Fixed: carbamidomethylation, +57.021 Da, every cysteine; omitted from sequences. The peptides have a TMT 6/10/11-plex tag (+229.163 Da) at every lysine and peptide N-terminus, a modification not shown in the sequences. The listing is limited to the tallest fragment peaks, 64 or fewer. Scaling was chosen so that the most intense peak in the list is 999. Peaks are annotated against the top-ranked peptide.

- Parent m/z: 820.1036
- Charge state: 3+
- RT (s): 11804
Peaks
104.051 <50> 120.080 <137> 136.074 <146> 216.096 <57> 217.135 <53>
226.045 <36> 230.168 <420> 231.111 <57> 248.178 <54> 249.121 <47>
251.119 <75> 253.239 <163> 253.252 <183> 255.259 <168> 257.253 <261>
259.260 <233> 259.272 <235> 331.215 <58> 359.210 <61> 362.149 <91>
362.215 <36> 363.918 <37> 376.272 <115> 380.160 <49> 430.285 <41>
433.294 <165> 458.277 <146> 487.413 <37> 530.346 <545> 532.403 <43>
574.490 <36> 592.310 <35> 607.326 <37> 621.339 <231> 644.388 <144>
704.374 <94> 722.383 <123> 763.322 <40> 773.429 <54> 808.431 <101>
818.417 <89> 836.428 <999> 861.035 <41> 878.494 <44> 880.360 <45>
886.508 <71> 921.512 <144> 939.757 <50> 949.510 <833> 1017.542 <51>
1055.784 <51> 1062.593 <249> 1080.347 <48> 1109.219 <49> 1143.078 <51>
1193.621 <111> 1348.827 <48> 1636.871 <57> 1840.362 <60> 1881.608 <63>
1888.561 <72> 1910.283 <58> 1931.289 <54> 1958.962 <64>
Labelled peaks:
b5	836.428
b6	949.510
y3	530.346
tag ion	230.168
b7	1062.593
b3	621.339
y2	433.294
immonium Y	136.074
b2	458.277
y4	644.388
a6	921.512
immonium F	120.080
b4	722.383
y1	376.272
a5	808.431
b4-H2O	704.374
internal MFT-H2O	362.149
b5-H2O	818.417
y6	886.508
b1	359.210
a1	331.215
internal FT-H2O	231.111
internal TN	216.096
y5	773.429
y7	1017.542
immonium M	104.051
internal MFT	380.160
internal FT	249.121
a2	430.285
Top candidate: EVYTNLIMFTMLENPGK, probability 0.99
PTMs: only the fixed ones; Formula: C106[13C]8H182N22[15N]2O31S2; Intensity explained: 66%; Stretches of unproven order: M8-T10

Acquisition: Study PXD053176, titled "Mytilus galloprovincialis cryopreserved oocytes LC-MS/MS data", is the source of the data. Sample species: Mytilus galloprovincialis. Sample details: material: oocytes; multiplexed conditions: seawater control, DMSO 1.5 M, ethylene glycol 1.5 M, each cryoprotectant with flash freezing or monitored slow freezing; fraction: 7. Proteins were digested with trypsin. The instrument was LTQ Orbitrap Elite.